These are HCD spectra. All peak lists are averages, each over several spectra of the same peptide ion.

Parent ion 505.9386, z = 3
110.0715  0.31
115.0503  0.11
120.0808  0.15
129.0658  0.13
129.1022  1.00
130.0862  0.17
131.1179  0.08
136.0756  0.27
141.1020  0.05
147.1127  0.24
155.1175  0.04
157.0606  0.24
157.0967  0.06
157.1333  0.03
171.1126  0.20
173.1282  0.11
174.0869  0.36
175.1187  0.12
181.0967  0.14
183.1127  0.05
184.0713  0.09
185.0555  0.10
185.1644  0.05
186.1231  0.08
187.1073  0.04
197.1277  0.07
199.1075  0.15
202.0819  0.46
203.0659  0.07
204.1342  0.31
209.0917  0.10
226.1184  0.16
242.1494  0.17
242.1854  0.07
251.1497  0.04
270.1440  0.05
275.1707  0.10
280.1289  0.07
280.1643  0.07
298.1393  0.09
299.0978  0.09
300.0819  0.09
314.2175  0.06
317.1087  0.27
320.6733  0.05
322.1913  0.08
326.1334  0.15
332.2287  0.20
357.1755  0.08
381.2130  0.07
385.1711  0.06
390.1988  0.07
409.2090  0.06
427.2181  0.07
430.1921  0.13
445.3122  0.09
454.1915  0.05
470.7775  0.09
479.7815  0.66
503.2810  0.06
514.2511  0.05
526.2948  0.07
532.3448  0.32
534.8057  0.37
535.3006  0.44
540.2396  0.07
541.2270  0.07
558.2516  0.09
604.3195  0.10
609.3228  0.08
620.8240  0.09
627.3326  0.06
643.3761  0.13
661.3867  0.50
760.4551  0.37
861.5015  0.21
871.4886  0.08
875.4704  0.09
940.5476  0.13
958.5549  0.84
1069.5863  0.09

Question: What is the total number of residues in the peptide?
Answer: Number of residues: 14.

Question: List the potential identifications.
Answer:
#1 NSDIQPTVESLKGK (prob. 0.99)

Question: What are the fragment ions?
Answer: 129.1022 (y1-H2O), 958.5549 (y9), 479.7815 (y9^2), 661.3867 (y6), 202.0819 (b2), 535.3006 (y10-NH3^2), 760.4551 (y7), 534.8057 (y10-H2O^2), 174.0869 (a2), 532.3448 (y5), 204.1342 (y2), 317.1087 (b3), 147.1127 (y1), 861.5015 (y8), 171.1126 (internal PT-CO), 332.2287 (y3), 242.1494 (internal IQ), 130.0862 (y1-NH3), 226.1184 (internal QP), 199.1075 (internal PT), 181.0967 (internal PT-H2O), 430.1921 (b4), 643.3761 (y6-H2O), 940.5476 (y9-H2O), 185.0555 (b2-NH3), 445.3122 (y4), 558.2516 (b5), 1069.5863 (y10-NH3), 470.7775 (y9-H2O^2), 300.0819 (b3-NH3), 299.0978 (b3-H2O), 184.0713 (b2-H2O), 322.1913 (y6-H2O^2), 186.1231 (y2-H2O), 357.1755 (internal DIQ), 540.2396 (b5-H2O), 427.2181 (internal PTVE), 203.0659 (internal SD), 541.2270 (b5-NH3), 242.1854 (internal LK), 314.2175 (y3-H2O), 627.3326 (internal PTVESL), 514.2511 (internal PTVES), 187.1073 (y2-NH3)

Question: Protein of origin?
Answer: Histidine-binding periplasmic protein (hisJ, P0AEU0), residues 121 to 134.